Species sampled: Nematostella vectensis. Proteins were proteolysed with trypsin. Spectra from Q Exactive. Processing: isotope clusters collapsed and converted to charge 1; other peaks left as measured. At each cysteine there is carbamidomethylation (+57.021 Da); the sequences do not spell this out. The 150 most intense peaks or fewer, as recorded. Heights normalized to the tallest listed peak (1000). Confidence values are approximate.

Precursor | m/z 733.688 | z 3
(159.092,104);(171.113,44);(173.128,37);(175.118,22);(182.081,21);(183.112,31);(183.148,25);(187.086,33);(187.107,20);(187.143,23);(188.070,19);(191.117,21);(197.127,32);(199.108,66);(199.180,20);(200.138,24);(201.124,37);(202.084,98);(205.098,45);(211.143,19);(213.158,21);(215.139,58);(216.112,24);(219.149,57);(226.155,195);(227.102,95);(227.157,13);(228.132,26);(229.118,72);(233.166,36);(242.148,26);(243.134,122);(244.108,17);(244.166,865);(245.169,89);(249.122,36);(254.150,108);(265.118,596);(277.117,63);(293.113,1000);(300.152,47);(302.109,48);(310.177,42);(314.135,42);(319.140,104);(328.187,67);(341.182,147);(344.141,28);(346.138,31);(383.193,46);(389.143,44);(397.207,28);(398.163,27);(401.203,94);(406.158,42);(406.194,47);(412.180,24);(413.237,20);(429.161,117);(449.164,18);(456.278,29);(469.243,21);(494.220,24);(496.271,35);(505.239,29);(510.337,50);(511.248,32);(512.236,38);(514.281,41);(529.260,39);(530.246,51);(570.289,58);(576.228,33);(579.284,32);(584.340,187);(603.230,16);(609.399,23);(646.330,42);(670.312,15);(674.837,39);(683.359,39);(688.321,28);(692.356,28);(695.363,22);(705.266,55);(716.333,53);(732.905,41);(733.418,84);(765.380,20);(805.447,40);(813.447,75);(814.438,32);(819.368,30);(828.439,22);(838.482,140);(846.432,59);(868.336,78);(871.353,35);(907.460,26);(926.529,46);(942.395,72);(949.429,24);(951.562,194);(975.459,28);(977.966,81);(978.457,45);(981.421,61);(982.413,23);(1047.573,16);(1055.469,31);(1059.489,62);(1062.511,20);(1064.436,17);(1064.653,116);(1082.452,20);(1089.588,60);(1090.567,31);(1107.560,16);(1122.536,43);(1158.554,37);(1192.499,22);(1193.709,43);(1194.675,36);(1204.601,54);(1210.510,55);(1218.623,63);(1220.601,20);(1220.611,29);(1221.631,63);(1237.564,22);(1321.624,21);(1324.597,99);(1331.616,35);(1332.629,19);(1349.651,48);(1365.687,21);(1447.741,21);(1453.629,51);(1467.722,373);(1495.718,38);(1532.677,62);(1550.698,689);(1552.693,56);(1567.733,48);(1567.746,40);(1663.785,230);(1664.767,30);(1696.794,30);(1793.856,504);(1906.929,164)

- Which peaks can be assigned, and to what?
  y2 +PK (244.17) | y5 +PKD (584.34) | y7 +TQ (813.45) | y8 +I (926.53) | y9 +Y (1089.59) | y10 +E (1218.62) | y11 +F (1365.69) | y11++ (683.36) | y13 +SD (1567.75) | y14 +E (1696.79) | y15 +P (1793.86) | y16 +L (1906.93) | b2 +YE (293.11) | b3 +L (406.19) | b8 (981.42) | y2-H2O (226.16) | y3-H2O (341.18) | y6-NH3 (695.36) | y11-NH3++ (674.84) | a2 (265.12) | int. LP-CO (183.15) | int. IT-CO (187.14) | int. IT-H2O (197.13) | int. PE-CO (199.11) | int. LP (211.14) | int. IT (215.14) | int. PE (227.10) | int. EL (243.13) | int. FE-CO (249.12) | int. FE (277.12) | int. PES (314.14) | int. PESD (429.16) | int. QPKD (469.24) | int. PESDF (576.23) | int. PESDFE (705.27) | y2-H2O M+1 (227.16) | y2 M+1 (245.17)

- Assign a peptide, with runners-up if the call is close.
  YELPESDFEYITQPKDPK
How sure: near certain
Could also be: none

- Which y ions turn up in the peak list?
  y2, y5, y7, y8, y9, y10, y11, y13, y14, y15 and y16.